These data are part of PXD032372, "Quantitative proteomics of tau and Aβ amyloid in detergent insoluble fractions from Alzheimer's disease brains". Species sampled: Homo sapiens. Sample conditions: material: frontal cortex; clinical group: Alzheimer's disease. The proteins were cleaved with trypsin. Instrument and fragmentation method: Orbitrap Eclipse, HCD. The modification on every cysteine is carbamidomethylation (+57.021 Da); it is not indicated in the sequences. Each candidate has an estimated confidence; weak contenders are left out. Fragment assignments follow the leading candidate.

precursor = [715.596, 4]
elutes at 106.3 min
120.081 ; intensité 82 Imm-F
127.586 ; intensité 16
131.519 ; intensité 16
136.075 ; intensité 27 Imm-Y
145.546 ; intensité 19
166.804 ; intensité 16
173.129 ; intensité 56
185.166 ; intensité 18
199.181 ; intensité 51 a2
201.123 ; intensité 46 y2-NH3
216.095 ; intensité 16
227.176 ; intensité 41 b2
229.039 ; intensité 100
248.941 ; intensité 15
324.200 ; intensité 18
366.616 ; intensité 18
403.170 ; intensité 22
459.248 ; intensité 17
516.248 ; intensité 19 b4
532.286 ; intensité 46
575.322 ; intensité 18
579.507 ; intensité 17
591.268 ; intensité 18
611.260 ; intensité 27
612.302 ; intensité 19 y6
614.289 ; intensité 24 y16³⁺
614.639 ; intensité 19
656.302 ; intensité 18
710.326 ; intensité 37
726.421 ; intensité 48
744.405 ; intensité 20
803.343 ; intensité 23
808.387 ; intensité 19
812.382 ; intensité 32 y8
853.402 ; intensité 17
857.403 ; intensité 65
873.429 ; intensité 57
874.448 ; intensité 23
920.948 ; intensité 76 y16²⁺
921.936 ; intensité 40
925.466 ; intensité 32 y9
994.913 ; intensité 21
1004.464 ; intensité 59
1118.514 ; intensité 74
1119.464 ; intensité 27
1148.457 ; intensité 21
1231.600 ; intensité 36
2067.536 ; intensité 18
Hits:
- LLECLEFNPEEFYHLLEAAEGHAK - fairly confident
Elemental formula: C130H191N31O40S; Backbone bonds with an ion: 6 of 23; Source protein: Microtubule-associated serine/threonine-protein kinase 1 (MAST1, Q9Y2H9); Protein positions: 288-311; Taxon: Homo sapiens